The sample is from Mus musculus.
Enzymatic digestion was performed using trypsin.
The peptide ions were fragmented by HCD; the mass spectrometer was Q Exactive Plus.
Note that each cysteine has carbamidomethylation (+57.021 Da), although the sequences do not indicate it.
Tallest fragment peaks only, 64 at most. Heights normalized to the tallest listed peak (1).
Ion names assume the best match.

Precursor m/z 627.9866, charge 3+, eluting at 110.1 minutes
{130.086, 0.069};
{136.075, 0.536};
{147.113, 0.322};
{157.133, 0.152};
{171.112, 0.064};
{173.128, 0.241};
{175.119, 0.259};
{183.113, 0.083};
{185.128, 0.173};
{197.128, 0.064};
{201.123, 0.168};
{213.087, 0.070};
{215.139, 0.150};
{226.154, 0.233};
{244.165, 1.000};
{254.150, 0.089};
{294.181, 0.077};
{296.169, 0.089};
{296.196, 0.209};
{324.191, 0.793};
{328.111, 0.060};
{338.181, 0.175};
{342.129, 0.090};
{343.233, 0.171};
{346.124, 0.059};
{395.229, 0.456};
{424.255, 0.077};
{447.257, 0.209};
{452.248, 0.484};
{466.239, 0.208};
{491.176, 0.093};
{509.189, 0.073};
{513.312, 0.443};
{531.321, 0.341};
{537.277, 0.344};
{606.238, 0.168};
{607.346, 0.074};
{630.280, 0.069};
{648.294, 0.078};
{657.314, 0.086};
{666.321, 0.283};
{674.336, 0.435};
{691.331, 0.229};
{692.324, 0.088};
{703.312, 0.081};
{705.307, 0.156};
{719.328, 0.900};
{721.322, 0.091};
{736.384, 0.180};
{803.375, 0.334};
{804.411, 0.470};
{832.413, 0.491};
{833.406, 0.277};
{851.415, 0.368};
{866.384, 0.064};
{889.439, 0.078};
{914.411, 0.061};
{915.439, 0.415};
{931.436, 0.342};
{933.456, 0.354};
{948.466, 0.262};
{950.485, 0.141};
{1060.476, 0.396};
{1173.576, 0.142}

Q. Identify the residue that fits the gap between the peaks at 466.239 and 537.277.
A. Taking the difference yields 71.038, in agreement with alanine (A), residue mass 71.037.

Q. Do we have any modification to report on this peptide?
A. Yes, modified as follows: cyclisation to pyroglutamate on the N-terminus.

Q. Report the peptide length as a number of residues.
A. Peptide length = 17 residues.

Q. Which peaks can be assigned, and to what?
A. imm. Y (136.075), y1 (175.119), a2 (183.113), a3 (296.196), b3 (324.191), y2 (338.181), b4 (395.229), a5 (424.255), b5 (452.248), y3 (466.239), y4 (537.277), y5-NH3 (657.314), y11++ (666.321), y5 (674.336), y6 (803.375), y7-NH3 (914.411), y7 (931.436), y8 (1060.476), y9 (1173.576)

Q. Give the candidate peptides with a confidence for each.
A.
* [Gln->pyro-Glu]-QVIAGVGTLEQEHAQYR: confident, 99%

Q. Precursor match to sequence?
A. The theoretical m/z is 627.9866, which gives an error of -0.1 ppm.

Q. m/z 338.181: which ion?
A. The ion y2 gives the peak at m/z 338.181; it corresponds to the last 2 residues (YR), charge 1+.